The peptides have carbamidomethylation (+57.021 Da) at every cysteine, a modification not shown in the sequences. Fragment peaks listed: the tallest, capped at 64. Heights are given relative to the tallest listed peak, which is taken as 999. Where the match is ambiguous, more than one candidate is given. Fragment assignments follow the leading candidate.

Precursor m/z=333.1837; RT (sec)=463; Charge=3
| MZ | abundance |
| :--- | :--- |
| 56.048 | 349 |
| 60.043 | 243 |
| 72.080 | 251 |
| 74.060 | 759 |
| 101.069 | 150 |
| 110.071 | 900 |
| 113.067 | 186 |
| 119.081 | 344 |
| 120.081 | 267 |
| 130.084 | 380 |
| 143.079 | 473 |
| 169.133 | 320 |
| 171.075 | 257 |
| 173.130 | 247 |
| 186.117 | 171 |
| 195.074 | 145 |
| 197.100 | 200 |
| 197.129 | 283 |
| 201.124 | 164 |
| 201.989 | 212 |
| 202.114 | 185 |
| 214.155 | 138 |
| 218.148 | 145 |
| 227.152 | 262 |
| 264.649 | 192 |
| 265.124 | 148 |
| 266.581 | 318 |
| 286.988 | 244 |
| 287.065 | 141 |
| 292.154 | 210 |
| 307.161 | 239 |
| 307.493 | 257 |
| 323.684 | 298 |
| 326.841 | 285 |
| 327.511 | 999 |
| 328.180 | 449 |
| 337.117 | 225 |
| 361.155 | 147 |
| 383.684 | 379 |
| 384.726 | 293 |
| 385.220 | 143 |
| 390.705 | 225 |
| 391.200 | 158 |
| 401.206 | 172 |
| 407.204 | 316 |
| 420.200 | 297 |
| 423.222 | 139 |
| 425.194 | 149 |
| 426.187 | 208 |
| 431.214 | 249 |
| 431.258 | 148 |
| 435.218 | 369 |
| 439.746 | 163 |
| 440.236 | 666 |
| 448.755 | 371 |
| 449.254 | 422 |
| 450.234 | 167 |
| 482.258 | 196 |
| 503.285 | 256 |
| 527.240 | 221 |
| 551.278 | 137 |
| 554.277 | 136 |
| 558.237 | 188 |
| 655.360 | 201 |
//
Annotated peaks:
| m/z | ion |
|---|---|
| 72.080 | immonium V |
| 74.060 | y(1) 2+ |
| 110.071 | immonium H |
| 130.084 | y(1)-NH3 |
| 201.124 | y(2)-NH3 |
| 218.148 | y(2) |
| 327.511 | precursor-NH3 3+ |
| 328.180 | y(6) 2+ |
| 384.726 | y(7) 2+ |
| 390.705 | b(7) 2+ |
| 431.258 | y(4) |
| 439.746 | y(8)-H2O 2+ |
| 440.236 | y(8)-NH3 2+ |
| 448.755 | y(8) 2+ |
| 449.254 | y(8) 2+ 13C |
| 655.360 | y(6) |
Top candidate: TQLSHNVAK
Confidence: favoured, 80%
Lower-ranked matches: anything else (outside chance, 20%)
Measured neutral mass: 996.529 Da

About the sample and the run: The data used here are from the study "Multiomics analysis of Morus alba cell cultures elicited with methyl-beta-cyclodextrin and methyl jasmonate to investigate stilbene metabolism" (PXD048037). Organism of origin: Morus alba. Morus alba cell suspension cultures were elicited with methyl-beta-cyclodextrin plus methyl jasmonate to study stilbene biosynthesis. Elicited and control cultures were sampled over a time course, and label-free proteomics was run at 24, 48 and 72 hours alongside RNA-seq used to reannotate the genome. Sample details: material: suspension culture cells; extract: total protein, phenol extraction, tryptic digest. Proteins were proteolysed with trypsin. MS instrument: 6550 iFunnel Q-TOF LC/MS | fragmentation: CID.